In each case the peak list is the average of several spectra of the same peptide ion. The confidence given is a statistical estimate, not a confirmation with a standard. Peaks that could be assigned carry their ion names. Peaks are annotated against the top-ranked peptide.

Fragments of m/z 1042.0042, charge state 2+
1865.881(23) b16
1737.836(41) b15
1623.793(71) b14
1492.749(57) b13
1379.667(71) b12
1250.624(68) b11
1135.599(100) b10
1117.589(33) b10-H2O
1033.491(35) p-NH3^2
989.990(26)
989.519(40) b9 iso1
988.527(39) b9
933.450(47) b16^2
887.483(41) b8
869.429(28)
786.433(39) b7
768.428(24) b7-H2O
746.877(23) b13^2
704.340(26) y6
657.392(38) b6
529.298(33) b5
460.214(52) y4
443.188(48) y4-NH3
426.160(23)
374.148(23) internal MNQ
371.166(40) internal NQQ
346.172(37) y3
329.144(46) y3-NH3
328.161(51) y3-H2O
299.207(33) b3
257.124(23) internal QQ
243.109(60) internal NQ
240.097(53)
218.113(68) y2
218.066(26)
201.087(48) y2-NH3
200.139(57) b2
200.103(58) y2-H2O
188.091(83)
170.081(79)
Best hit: AKVTEKETTFN(+0.98)ELMNQQA [0.99]
PTMs: deamidation on N11
Theoretical neutral mass: 2081.9939 Da
Matched intensity: 82%
Bonds covered: 14 of 17
Order not fixed by the main ion series: A1-K2, T4-E5, Q17-A18

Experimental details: Organism(s): Escherichia coli. Fragmentation technique: HCD.